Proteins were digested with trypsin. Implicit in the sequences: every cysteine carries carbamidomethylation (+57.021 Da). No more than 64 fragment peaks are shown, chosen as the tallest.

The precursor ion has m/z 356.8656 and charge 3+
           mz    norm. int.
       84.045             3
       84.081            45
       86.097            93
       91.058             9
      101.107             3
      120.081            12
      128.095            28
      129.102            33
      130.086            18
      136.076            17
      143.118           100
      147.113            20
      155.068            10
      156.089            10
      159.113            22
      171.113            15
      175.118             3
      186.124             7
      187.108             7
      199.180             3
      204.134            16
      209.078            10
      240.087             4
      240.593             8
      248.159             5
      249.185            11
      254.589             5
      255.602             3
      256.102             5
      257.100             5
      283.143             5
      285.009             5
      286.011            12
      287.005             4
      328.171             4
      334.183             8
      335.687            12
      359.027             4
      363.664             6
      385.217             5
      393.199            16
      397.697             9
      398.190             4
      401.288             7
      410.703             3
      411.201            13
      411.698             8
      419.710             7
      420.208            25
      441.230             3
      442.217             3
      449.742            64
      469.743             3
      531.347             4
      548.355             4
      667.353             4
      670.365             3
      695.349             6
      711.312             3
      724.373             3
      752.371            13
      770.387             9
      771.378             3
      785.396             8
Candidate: GLLDRYFGK - 98%
Formula: C50H77N13O13
Theoretical neutral mass: 1067.5764 Da
Precursor mass error: -1.3 ppm
Explained intensity: 60%
Bond coverage: 5 of 8
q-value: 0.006
Residues the ladder does not order: G1-L2, R5-F7
Peak identities:
84.08 → Imm-K-NH3
86.10 → Imm-L/I
101.11 → Imm-K
120.08 → Imm-F
129.10 → y1-H2O
130.09 → y1-NH3
136.08 → Imm-Y
143.12 → a2
147.11 → y1
171.11 → b2
186.12 → y2-H2O
187.11 → y2-NH3
204.13 → y2
335.69 → y5++
385.22 → int. LDR
393.20 → y6++
441.23 → y7-NH3++
449.74 → y7++
670.37 → y5
785.40 → y6